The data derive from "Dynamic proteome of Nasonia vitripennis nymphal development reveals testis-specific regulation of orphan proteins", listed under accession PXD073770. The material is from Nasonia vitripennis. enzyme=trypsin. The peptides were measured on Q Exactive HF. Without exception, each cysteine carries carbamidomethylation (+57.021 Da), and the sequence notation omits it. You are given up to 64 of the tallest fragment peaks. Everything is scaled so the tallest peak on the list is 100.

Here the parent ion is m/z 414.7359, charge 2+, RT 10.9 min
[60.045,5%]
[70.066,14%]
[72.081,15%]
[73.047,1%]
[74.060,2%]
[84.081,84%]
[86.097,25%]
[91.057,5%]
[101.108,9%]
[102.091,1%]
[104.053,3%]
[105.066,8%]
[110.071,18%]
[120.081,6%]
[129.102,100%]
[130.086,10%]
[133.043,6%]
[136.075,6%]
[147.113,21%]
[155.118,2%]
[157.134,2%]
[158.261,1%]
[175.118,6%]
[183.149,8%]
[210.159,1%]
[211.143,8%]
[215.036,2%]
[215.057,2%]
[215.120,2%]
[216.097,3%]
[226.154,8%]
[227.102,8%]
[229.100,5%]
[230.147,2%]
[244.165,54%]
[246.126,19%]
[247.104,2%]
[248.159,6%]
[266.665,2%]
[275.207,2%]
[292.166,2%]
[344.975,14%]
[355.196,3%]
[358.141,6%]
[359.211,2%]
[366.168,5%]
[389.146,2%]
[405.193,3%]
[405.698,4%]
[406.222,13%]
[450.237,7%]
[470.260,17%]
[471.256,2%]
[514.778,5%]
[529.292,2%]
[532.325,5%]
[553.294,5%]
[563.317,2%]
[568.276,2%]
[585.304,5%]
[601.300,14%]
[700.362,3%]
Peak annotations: y1 +K = 147.113, y2 +P = 244.165, y4 +PE = 470.260, y5 +M = 601.300, b3 +KVM = 359.211, b5 +PE = 585.304, y1-18 = 129.102, y1-17 = 130.086, y2-18 = 226.154, y3-18 = 355.196, b2-18 = 210.159, b2-17 = 211.143, b5-17 = 568.276, a1 = 101.108, precursor-17^2 = 406.222, int(MPE) = 358.141, immonium P = 70.066, immonium V = 72.081, immonium K-17 = 84.081, immonium M = 104.053
First choice: KVMPEPK, very strong, 99%
Formula: C37H65N9O10S
Error: -0.3 ppm
Organism: Nasonia vitripennis
Order not fixed by the main ion series: K1-V2, P4-E5